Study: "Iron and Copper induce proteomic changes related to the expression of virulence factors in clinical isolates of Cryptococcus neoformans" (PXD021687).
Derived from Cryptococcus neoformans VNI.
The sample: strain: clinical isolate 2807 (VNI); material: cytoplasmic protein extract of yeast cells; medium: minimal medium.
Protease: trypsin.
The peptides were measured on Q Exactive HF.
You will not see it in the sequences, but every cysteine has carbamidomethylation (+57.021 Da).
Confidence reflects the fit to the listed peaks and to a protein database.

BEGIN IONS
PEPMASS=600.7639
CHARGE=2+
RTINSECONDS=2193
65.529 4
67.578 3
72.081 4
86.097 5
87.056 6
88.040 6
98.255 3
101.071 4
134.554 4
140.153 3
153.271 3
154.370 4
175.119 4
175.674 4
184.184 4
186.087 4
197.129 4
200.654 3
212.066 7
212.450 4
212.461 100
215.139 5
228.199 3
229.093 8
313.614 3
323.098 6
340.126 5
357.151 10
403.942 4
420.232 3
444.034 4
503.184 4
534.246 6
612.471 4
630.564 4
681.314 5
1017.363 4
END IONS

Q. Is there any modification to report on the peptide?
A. Negative.

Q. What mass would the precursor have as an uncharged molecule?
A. 1199.513 Da [(m/z − 1.00728) × 2].

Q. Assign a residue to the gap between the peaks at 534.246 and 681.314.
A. The gap is 147.068, which matches phenylalanine (F), residue mass 147.068.

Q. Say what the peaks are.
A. y1 = 175.119, y4 = 534.246, y5 = 681.314, b2 = 229.093, b3 = 357.151, b2-NH3 = 212.066, b3-NH3 = 340.126, b4-NH3 = 503.184, a1 = 87.056, imm. Q = 101.071

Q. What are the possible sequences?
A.
1) NNQYFQACR, probability 0.99

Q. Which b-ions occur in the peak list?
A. b2 and b3.

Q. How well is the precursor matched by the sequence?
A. Theoretical m/z = 600.7644, thus error = -0.8 ppm.